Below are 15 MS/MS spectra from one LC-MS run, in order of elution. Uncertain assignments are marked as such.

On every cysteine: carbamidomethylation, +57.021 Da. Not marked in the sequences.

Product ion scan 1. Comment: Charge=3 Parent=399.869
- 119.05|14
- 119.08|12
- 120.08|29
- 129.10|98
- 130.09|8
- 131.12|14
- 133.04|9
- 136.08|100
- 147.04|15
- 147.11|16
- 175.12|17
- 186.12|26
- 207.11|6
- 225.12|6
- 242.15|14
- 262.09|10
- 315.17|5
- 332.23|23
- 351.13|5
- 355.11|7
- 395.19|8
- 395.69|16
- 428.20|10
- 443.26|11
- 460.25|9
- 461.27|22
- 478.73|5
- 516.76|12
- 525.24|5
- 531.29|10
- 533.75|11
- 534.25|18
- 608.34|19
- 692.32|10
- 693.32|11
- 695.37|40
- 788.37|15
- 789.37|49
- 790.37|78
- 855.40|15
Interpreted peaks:
147.11,y1
332.23,y3
461.27,y4
608.34,y5
695.37,y6
855.40,y7
428.20,y7++
478.73,y8++
242.15,b2
129.10,y1-H2O
130.09,y1-NH3
443.26,y4-H2O
533.75,y9-H2O++
534.25,y9-NH3++
225.12,b2-NH3
315.17,internal-EGK
120.08,Imm-F
133.04,Imm-C(cam)
Interpretation: LQTCSFEGKK (prob. 99%)
Chemical formula: C51H84N14O17S
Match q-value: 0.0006
Protein match: BPTI/Kunitz inhibitor domain-containing protein (A0A0K2V3B3)

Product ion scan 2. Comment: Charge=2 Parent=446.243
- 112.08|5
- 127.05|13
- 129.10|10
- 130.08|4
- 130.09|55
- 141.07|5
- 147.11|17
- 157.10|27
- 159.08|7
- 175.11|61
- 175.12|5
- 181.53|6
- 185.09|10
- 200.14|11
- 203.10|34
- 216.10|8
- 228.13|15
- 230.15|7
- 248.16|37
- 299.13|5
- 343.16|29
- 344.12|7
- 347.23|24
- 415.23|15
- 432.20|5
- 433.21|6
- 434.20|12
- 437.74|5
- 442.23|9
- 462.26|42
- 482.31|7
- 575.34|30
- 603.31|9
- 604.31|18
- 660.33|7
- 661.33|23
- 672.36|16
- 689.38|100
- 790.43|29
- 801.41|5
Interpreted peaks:
147.11,y1
248.16,y2
347.23,y3
462.26,y4
575.34,y5
689.38,y6
790.43,y7
203.10,b2
129.10,y1-H2O
130.09,y1-NH3
230.15,y2-H2O
672.36,y6-NH3
185.09,b2-H2O
299.13,b3-H2O
175.11,a2
200.14,internal-NI-CO
216.10,internal-TN
228.13,internal-NI
343.16,internal-NID
442.23,internal-NIDV
Interpretation: TTNIDVTK (prob. 99%)
Chemical formula: C37H66N10O15
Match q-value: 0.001

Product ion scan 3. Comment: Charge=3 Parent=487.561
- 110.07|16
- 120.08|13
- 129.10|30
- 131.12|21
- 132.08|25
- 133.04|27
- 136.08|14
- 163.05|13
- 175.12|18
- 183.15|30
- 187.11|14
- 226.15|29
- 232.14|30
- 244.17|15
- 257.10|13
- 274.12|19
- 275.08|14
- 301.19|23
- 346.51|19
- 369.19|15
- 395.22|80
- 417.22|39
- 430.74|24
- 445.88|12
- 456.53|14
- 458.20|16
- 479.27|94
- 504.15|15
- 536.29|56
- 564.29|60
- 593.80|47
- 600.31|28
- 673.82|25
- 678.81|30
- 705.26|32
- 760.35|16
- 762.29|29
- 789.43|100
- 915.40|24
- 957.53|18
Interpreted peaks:
175.12,y1
417.22,y4
564.29,y5
789.43,y7
395.22,y7++
430.74,y8++
957.53,y9
479.27,y9++
536.29,y10++
593.80,y11++
673.82,y12++
275.08,b2
504.15,b4
226.15,internal-PK
120.08,Imm-F
133.04,Imm-C(cam)
Interpretation: NCDNPAPKFGGQR (prob. 99%)
Chemical formula: C60H93N21O20S
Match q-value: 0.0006

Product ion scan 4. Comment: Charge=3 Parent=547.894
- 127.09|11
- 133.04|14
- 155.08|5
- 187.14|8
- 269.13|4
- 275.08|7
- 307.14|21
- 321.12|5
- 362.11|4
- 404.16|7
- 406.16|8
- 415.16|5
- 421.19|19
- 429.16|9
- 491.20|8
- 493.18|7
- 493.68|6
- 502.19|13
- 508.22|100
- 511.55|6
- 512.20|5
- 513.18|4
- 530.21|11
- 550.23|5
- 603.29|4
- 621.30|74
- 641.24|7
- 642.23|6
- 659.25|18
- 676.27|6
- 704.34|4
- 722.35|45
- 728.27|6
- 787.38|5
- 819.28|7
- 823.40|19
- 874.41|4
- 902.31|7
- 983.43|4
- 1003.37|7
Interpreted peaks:
307.14,y2
421.19,y3
508.22,y4
621.30,y5
722.35,y6
823.40,y7
983.43,y8
155.08,b2
269.13,b3
429.16,b4
530.21,b5
659.25,b6
819.28,b7
404.16,y3-NH3
491.20,y4-NH3
603.29,y5-H2O
704.34,y6-H2O
513.18,b5-NH3
641.24,b6-H2O
642.23,b6-NH3
902.31,b8-H2O
1003.37,b9-H2O
127.09,a2
275.08,internal-NC
362.11,internal-SNC
133.04,Imm-C(cam)
Interpretation: GPNCTECTTLSNCK (prob. 99%)
Chemical formula: C62H104N20O26S3
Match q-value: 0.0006

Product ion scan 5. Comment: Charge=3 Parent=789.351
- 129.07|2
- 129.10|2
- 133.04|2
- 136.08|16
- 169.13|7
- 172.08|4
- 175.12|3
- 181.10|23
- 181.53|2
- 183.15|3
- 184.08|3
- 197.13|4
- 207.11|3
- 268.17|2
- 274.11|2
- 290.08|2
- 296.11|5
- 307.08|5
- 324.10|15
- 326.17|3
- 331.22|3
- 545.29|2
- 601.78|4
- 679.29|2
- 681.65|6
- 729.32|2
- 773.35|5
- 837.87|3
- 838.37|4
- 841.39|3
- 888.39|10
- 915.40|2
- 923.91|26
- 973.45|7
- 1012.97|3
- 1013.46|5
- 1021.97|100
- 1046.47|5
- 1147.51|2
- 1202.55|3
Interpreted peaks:
175.12,y1
331.22,y2
1202.55,y9
601.78,y9++
773.35,y12++
837.87,y13++
888.39,y14++
923.91,y15++
973.45,y16++
1021.97,y17++
681.65,y17+++
324.10,b2
915.40,y15-NH3++
1012.97,y17-H2O++
1013.46,y17-NH3++
296.11,a2
169.13,internal-PV-CO
197.13,internal-PV
268.17,internal-PVA
290.08,internal-EC
133.04,Imm-C(cam)
136.08,Imm-Y
838.37,y13++ M+1
Interpretation: YCPVATEVEDECELNPERR (prob. 99%)
Chemical formula: C97H152N28O37S2
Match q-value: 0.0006

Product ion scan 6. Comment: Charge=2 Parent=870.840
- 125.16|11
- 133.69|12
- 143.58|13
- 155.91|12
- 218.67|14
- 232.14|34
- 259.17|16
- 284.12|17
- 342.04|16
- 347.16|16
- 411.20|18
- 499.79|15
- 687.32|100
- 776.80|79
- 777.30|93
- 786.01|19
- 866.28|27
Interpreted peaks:
232.14,y2
347.16,y3
687.32,y6
776.80,y13++
284.12,internal-PGE
777.30,y13++ M+1
Interpretation: STPGECFCDPGWDGR (prob. 90%)
Chemical formula: C72H101N21O26S2
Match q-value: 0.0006

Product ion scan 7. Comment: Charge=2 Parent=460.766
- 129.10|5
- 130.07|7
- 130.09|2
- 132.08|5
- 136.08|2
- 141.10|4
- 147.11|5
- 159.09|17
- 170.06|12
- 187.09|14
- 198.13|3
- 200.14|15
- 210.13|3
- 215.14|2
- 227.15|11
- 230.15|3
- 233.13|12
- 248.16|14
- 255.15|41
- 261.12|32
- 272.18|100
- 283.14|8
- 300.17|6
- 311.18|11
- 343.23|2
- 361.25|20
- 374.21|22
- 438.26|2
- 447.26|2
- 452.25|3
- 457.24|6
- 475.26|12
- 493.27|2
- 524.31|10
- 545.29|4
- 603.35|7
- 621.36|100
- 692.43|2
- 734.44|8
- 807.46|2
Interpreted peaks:
147.11,y1
248.16,y2
361.25,y3
524.31,y4
621.36,y5
311.18,y5++
734.44,y6
300.17,b2
129.10,y1-H2O
130.09,y1-NH3
230.15,y2-H2O
343.23,y3-H2O
603.35,y5-H2O
272.18,a2
452.25,precursor-NH3++
215.14,internal-LT
233.13,internal-PY-CO
261.12,internal-PY
374.21,internal-IPY
475.26,internal-PYLT
136.08,Imm-Y
159.09,Imm-W
Interpretation: WIPYLTK (prob. 99%)
Chemical formula: C47H69N9O10
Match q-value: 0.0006

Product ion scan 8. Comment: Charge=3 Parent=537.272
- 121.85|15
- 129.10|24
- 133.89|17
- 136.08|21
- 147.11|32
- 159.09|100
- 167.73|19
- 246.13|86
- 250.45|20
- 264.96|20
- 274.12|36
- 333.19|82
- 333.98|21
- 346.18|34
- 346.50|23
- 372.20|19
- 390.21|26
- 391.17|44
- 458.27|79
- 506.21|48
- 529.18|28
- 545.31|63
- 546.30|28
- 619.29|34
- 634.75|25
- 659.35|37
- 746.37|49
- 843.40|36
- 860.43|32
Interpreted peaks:
458.27,y4
545.31,y5
659.35,y6
746.37,y7
860.43,y8
274.12,b2
843.40,y8-NH3
506.21,b4-H2O
619.29,b5-H2O
246.13,a2
136.08,Imm-Y
Interpretation: CIYSLLNSNSPSVR (prob. 90%)
Chemical formula: C68H112N20O23S
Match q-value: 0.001
Protein match: Coatomer subunit beta (A0A0K2ULC9)

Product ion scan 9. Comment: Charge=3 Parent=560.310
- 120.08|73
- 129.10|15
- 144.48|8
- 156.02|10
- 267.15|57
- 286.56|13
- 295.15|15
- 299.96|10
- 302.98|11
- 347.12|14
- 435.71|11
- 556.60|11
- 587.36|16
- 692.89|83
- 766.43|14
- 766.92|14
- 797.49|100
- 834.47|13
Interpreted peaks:
587.36,y5
797.49,y7
692.89,y13++
766.43,y14++
295.15,b2
267.15,a2
347.12,internal-SGSD
120.08,Imm-F
766.92,y14++ M+1
Interpretation: FFSGSDLKPLGIIER (prob. 90%)
Chemical formula: C78H123N19O22
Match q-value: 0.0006
Protein match: Transducin betalike protein 2like [Aplysia californica] (A0A0K2UJF4)

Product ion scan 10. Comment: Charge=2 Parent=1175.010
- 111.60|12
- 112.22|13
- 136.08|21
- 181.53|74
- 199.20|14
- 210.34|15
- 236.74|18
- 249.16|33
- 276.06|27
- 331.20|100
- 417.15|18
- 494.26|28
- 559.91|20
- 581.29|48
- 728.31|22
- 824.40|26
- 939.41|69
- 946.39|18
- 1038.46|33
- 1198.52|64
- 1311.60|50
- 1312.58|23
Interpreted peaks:
331.20,y3
494.26,y4
581.29,y5
824.40,y7
939.41,y8
1198.52,y10
1311.60,y11
249.16,a2
276.06,internal-CD
136.08,Imm-Y
Interpretation: YICDSEGNVICVDGWSYPSK (prob. 90%)
Chemical formula: C102H149N25O35S2
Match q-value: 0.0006

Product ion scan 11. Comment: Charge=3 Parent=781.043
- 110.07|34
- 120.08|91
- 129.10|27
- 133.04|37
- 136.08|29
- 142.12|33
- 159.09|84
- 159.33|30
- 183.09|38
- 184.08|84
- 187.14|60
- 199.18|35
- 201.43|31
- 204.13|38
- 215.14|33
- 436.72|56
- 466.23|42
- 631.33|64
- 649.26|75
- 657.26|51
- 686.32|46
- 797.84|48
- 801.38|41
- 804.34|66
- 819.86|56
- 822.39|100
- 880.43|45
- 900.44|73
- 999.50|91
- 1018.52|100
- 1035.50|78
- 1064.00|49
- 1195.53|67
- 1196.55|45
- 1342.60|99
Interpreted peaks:
204.13,y2
466.23,y4
822.39,y7
1035.50,y9
1195.53,y10
1342.60,y11
1064.00,y18++
215.14,b2
900.44,b8
999.50,b9
129.10,y1-H2O
187.14,a2
120.08,Imm-F
133.04,Imm-C(cam)
Interpretation: LTDDKNNVVFCNVQEVFDGK (prob. 90%)
Chemical formula: C101H157N27O35S
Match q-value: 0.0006

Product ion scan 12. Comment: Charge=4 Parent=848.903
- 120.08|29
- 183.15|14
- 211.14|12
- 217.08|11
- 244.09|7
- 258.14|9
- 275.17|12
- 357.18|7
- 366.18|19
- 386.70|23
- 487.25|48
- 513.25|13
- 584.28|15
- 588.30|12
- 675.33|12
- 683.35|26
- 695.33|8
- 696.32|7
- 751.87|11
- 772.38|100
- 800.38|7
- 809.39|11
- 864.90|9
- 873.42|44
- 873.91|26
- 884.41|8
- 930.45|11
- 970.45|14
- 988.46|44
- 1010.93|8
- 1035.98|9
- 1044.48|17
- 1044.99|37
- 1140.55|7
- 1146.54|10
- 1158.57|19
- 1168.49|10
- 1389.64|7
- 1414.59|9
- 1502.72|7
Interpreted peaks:
275.17,y2
487.25,y4
588.30,y5
675.33,y6
772.38,y7
386.70,y7++
873.42,y8
988.46,y9
1158.57,y11
366.18,b3
513.25,b4
584.28,b5
683.35,b6
1389.64,b12
695.33,b12++
1502.72,b13
751.87,b13++
1044.48,b18++
1146.54,b20++
258.14,y2-NH3
970.45,y9-H2O
1140.55,y11-H2O
800.38,b14-NH3++
864.90,b15-NH3++
1035.98,b18-NH3++
217.08,internal-DT
244.09,internal-NE
357.18,internal-INE
120.08,Imm-F
1044.99,b18++ M+1
Interpretation: DLHFAVSNKDDFINELNDFGLDTPSTPDQK (prob. 99%)
Chemical formula: C149H222N38O53
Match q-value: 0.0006

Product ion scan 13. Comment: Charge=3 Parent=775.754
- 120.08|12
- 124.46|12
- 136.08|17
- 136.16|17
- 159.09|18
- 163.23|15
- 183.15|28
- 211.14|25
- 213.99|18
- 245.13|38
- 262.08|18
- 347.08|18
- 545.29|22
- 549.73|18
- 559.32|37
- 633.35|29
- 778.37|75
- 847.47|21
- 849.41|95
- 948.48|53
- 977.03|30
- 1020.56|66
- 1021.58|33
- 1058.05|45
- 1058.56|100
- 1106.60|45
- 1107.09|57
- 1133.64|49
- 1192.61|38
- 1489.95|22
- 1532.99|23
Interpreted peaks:
778.37,y7
849.41,y8
948.48,y9
1192.61,y11
1058.05,y18++
1106.60,y19++
211.14,b2
1020.56,b8
1133.64,b9
183.15,a2
245.13,internal-PF
120.08,Imm-F
136.08,Imm-Y
1058.56,y18++ M+1
Interpretation: IPYVFRPFLPFVAGESNLMK (prob. 90%)
Chemical formula: C113H169N25O26S
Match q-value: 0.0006

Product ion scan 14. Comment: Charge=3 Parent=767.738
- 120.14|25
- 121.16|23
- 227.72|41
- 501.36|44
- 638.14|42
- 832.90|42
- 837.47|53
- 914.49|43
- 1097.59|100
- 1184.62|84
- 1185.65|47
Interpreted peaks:
837.47,y7
1097.59,y9
1184.62,y10
914.49,y17++
Interpretation: LDSASAFAGAIISPYYDSLLVK (prob. 60%)

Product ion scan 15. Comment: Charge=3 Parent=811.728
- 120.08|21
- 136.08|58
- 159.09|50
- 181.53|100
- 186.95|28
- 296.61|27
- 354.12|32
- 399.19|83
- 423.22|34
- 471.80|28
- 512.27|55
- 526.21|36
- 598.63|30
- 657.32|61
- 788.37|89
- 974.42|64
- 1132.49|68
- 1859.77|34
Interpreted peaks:
423.22,y3
657.32,y5
788.37,y6
974.42,y7
1132.49,y9
399.19,internal-PTAE
120.08,Imm-F
136.08,Imm-Y
159.09,Imm-W
Interpretation: LLPTAEIPTSDYGTWMSFFEK (prob. 90%)
Chemical formula: C114H165N23O34S
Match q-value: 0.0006

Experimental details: Origin (species): Lepeophtheirus salmonis. The peptides result from digestion with trypsin. Fragment spectra were generated by HCD and measured on Orbitrap Eclipse.